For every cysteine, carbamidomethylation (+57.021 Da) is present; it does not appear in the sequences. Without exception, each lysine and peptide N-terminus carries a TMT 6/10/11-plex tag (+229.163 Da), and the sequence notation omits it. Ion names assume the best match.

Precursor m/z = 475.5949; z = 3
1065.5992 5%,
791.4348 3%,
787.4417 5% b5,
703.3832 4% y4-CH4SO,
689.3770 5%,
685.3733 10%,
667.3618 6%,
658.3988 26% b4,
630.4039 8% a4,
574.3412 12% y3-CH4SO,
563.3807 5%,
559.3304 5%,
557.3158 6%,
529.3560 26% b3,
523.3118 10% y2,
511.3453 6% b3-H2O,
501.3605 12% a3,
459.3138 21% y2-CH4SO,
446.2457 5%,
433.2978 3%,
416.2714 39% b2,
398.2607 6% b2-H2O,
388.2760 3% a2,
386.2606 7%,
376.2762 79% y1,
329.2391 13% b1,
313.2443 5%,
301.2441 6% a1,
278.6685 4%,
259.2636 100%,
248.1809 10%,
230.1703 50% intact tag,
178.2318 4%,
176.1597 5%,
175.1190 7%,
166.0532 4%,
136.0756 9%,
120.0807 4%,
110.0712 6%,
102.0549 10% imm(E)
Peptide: VSLEEN[Deamidated]M[Oxidation]K - fairly confident, 95%
PTMs: deamidation on N6 and oxidation on M7
Molecular formula: C55[13C]8H107N11[15N]2O21S
Calculated monoisotopic mass: 1423.7634 Da
Intensity explained: 61%
Protein match: Putative peroxiredoxin YkuU (ykuU, O34564)
Position in protein: 27-34
Stretches of unproven order: none

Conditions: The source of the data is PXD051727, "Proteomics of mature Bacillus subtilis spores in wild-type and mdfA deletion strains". The sample originates from Bacillus subtilis PY79. Sample conditions: strain: PY79; material: mature spores; extract: high pH reversed-phase peptide fraction; fraction: 2. The peptides result from digestion with trypsin. Instrument | Orbitrap Fusion.